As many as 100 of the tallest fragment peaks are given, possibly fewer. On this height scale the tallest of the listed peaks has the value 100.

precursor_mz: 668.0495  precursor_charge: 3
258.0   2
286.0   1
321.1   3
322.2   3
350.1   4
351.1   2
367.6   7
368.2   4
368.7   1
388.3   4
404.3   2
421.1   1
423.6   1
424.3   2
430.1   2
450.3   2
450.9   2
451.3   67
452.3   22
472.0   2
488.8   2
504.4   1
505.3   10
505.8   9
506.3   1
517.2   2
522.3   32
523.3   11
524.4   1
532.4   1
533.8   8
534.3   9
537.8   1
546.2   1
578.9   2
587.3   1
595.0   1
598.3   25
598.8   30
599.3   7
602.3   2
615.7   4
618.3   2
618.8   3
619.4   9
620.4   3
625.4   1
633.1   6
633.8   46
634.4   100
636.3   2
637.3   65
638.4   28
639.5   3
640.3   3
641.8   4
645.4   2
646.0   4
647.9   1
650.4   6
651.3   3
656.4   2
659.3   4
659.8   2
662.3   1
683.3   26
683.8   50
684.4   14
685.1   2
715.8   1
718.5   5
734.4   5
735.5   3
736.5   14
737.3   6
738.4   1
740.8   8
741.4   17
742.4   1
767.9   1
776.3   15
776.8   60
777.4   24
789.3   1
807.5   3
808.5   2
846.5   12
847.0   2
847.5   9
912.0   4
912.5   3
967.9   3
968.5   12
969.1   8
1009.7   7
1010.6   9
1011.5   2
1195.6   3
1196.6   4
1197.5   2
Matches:
* [TMTpro]-VITDIYGEAVDAK[TMTpro], near certain
Modifications: a TMTpro tag on the N-terminus and a TMTpro tag on K13; Explained intensity: 54%; Bond coverage: 9 of 12; Species: Streptomyces formicae; Observed mass: 2001.127 Da
Peaks accounted for:
| m/z | ion |
|---|---|
| 451.3 | y1 |
| 522.3 | y2 |
| 637.3 | y3 |
| 736.5 | y4 |
| 807.5 | y5 |
| 404.3 | b1 |
| 846.5 | b5 |
| 1009.7 | b6 |
| 533.8 | b7++ |
| 1195.6 | b8 |
| 598.8 | b8++ |
| 633.8 | b9++ |
| 683.8 | b10++ |
| 740.8 | b11++ |
| 776.8 | b12++ |
| 619.4 | y3-H2O |
| 718.5 | y4-H2O |
| 734.4 | y11-H2O++ |
| 505.3 | b6++ or y2-NH3 |
| 452.3 | y1 isotope |
| 523.3 | y2 isotope |
| 638.4 | y3 isotope |
| 737.3 | y4 isotope |
| 808.5 | y5 isotope |

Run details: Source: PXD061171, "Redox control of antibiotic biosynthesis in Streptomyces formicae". Sampled organism(s): Streptomyces formicae. Recorded for this sample: material: whole-cell biomass; medium: SFM agar; time: 5 days growth. The digesting enzyme was trypsin. Which instrument and fragmentation? Orbitrap Eclipse and CID. The fragment scans are low resolution (about ±0.5 m/z).